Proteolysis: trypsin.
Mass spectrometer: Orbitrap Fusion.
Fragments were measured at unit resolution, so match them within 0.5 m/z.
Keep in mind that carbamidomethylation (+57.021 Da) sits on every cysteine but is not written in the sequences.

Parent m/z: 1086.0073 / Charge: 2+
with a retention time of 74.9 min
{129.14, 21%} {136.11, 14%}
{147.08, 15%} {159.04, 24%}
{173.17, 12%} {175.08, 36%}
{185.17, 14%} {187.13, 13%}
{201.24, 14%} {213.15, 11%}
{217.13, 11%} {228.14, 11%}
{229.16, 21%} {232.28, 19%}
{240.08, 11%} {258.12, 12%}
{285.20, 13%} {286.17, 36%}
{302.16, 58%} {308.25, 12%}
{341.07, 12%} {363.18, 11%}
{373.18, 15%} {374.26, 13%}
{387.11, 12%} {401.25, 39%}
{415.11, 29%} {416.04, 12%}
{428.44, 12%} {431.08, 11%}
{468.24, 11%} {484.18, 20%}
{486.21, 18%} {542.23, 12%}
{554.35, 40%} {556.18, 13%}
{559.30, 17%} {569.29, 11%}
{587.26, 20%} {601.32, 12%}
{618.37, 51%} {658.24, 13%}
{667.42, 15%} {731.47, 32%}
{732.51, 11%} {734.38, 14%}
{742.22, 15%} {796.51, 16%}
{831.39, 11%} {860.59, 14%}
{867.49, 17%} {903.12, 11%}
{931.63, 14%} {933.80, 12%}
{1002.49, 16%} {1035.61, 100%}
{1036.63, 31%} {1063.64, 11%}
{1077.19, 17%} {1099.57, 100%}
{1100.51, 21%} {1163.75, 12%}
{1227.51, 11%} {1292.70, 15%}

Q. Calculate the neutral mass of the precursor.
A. 2170.000 Da, found by subtracting 1.00728 from the m/z and multiplying the difference by 2.

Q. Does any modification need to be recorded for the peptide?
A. Yes. On the peptide: oxidation on M16.

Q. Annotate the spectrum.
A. y1 (175.08), y3 (374.26), y5 (618.37), y6 (731.47), y7 (860.59), y8 (931.63), y9 (1002.49), y10 (1099.57), y11 (1227.51), b2 (229.16), b3 (286.17), b4 (415.11), y2-H2O (285.20), y5-NH3 (601.32), a2 (201.24), a3 (258.12), a4 (387.11), a5 (486.21), prec-H2O 2+ (1077.19), imm. W (159.04), y6 iso1 (732.51), y10 iso1 (1100.51)

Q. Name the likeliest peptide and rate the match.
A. IDGEVWDEQPAAELPM[+15.9949]AQR [secure, 99%]

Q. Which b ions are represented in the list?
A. b2, b3 and b4.

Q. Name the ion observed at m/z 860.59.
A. m/z 860.59 is assigned as y7, that is, the last 7 residues (ELPMAQR), charge 1+.

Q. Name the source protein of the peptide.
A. Urease subunit alpha (ureC, A0QYE0), residues 555 to 573.

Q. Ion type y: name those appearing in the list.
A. y1, y3, y5, y6, y7, y8, y9, y10 and y11.